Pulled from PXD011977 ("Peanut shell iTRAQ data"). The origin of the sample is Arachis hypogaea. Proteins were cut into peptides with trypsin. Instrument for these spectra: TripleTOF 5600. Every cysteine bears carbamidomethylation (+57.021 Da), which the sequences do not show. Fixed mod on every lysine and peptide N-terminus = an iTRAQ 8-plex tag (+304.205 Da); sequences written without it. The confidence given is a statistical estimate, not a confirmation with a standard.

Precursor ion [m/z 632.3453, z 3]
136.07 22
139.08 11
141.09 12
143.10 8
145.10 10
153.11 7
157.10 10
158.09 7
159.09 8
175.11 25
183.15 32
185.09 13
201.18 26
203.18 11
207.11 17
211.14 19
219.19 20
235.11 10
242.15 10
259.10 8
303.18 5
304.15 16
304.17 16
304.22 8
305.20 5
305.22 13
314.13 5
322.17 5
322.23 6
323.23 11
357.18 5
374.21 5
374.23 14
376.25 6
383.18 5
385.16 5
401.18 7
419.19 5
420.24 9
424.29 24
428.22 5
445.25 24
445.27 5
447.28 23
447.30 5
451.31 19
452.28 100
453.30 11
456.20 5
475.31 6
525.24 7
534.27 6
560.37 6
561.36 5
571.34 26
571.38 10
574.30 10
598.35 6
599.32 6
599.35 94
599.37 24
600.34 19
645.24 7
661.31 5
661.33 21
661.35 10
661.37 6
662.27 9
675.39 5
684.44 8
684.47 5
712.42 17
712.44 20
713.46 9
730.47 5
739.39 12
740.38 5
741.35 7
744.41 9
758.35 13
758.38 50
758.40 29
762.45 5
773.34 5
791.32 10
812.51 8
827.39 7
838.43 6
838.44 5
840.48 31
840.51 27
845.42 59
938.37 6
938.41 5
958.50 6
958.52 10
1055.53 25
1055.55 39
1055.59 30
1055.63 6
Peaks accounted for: 303.18: y2 +QR; 374.21: y3 +A; 445.25: y4 +A; 574.30: y5 +E; 661.33: y6 +S; 758.38: y7 +P; 845.42: y8 +S; 958.50: y9 +L; 1055.55: y10 +P; 452.28: b1 +F; 599.35: b2 +F; 712.44: b3 +L; 840.48: b4 +Q; 158.09: y1-NH3; 357.18: y3-NH3; 428.22: y4-NH3; 322.17: y6-H2O 2+; 740.38: y7-H2O; 741.35: y7-NH3; 827.39: y8-H2O; 424.29: a1; 684.44: a3; 314.13: internal PSE
Peptide candidates:
1. FFLQPLSPSEAAQR (secure)
Mods: only the fixed ones
Error: -6.1 ppm
Share of listed intensity explained: 38%
Bonds covered: 12 of 13
Observed mass: 1894.014 Da
Residues whose order the peaks leave open: Q13-R14